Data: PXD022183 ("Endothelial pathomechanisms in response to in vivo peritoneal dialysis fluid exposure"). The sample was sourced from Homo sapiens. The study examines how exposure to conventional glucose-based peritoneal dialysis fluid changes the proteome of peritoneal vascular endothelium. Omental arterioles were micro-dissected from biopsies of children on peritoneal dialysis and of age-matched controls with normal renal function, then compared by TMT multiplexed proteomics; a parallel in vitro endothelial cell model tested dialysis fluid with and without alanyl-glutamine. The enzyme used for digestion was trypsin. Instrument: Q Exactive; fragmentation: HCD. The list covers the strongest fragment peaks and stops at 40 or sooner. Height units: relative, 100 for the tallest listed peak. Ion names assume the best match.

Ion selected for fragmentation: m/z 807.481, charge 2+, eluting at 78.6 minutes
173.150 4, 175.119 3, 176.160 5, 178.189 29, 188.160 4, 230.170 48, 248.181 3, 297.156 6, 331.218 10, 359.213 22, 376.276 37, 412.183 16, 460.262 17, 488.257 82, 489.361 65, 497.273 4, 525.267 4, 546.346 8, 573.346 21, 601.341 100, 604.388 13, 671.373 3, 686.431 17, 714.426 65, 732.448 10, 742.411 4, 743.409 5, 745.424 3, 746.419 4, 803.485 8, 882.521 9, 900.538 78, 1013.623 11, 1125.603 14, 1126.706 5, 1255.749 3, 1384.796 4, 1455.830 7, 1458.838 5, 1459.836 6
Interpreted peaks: y1 +K(tmt) 376.276 | y2 +I 489.361 | y3 +D 604.388 | y4 +Q 732.448 | y5 +A 803.485 | y6 +P 900.538 | y7 +L 1013.623 | y8 +L 1126.706 | y9 +E 1255.749 | b1 +(tmt)-E 359.213 | b2 +E 488.257 | b3 +L 601.341 | b4 +L 714.426 | b6 +PA 882.521 | b8 +QD 1125.603 | a1 331.218 | a2 460.262 | a3 573.346 | a4 686.431 | int(PAQ) 297.156 | int(PAQD) 412.183 | int(PAQDI) 525.267 | intact tag 230.170
Rank 1: (tmt)-EELLPAQDIK(tmt)
Estimated confidence: 0.99
Modified residues: a TMT 6/10/11-plex tag on the N-terminus and a TMT 6/10/11-plex tag on K10
Elemental formula: C67[13C]8H126N14[15N]2O22
Calculated mass: 1612.9442 Da
Intensity explained: 87%
Bonds covered: 9 of 9
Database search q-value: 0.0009
Protein: Complement factor B (CFB, P00751)
Residues: 620-629
Measured neutral mass: 1612.947 Da